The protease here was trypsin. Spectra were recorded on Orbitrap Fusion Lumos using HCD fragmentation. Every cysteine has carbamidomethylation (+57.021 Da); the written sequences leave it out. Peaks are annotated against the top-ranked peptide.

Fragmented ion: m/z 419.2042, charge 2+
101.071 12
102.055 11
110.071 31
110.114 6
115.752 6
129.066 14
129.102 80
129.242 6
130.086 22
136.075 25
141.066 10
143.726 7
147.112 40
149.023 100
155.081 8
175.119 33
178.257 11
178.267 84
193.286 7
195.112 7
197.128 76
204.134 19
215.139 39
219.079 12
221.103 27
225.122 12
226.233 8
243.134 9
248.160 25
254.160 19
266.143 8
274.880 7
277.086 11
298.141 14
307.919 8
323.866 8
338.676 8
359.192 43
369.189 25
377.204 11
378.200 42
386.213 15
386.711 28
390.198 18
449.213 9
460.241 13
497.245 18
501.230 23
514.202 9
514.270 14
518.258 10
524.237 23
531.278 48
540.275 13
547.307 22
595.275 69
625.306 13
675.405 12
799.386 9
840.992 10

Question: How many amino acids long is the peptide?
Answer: The peptide is 7 residues long.

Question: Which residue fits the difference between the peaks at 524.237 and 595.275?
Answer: Delta = 71.038; match: alanine (A) (residue mass 71.037).

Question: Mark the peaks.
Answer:
a1: 102.055
y1-H2O: 129.102
y1-NH3: 130.086
y1: 147.112
a2: 215.139
b2-H2O: 225.122
b2: 243.134
y2: 248.160
y5-CH4SO++: 266.143
y5++: 298.141
y3-H2O: 359.192
y3: 377.204
y4-CH4SO: 460.241
y4: 524.237
y5-CH4SO: 531.278
y5: 595.275

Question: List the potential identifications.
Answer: {"ELAM[+15.9949]ETK": 0.99}

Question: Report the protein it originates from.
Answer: Vesicle-fusing ATPase (NSF, A0A2I3NC04, Papio anubis), residues 440 to 446.